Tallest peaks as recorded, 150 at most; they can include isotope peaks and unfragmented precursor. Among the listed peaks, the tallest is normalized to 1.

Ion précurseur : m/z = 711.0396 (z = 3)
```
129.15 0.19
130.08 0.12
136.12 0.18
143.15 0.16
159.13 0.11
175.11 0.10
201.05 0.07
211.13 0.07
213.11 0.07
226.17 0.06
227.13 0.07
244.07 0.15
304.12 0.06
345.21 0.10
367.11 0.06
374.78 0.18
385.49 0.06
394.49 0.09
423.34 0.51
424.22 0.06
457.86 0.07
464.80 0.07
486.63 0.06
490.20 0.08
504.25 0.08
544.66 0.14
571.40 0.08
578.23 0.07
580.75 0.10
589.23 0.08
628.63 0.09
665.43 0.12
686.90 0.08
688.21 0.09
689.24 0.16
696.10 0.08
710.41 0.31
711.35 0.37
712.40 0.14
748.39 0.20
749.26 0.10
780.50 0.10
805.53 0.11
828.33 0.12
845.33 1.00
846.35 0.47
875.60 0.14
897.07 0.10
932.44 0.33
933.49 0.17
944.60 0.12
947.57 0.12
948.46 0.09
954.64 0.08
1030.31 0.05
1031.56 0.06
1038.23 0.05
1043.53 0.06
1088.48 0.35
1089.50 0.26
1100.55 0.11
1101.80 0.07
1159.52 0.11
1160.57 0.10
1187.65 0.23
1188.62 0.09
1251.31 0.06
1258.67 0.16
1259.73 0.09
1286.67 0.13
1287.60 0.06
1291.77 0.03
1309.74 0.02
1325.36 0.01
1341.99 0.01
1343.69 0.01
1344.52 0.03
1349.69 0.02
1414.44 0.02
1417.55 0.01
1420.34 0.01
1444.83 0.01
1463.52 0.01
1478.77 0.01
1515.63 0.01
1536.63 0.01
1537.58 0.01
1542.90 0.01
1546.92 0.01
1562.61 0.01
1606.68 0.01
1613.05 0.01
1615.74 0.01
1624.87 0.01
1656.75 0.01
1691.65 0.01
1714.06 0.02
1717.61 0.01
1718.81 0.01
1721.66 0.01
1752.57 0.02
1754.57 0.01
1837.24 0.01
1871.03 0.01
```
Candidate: RAFDAQVSGVGVVPPFSANGR (confident, 99%)
PTMs: none
Theoretical neutral mass: 2130.0970 Da
Precursor error: -0.0 ppm
Share of listed intensity explained: 56%
Backbone bonds with an ion: 12 of 20
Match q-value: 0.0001
Fragment matches:
129.15	a1
175.11	y1
211.13	b2-NH3
345.21	b6^2
374.78	y7^2
423.34	y8^2
490.20	b4
504.25	y5
544.66	b11^2
628.63	y13^2
689.24	b6
748.39	y7
749.26	y7 M+1
805.53	b16-H2O^2
828.33	y8-NH3
845.33	y8
846.35	y8 M+1
875.60	b8
932.44	b9
933.49	b9 M+1
944.60	y9
1031.56	b10
1043.53	y10
1088.48	b11
1089.50	b11 M+1
1100.55	y11
1187.65	b12
1188.62	b12 M+1
1286.67	b13
1287.60	b13 M+1
1343.69	y14

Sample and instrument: The material is from Xenopus laevis. The sample: material: egg extract; extract: biotinylated H3.3 N-terminal tail peptide pull-down, streptavidin beads. Proteins were cut into peptides with trypsin. Acquired on Orbitrap Fusion with HCD. The fragment scans are low resolution (about ±0.5 m/z).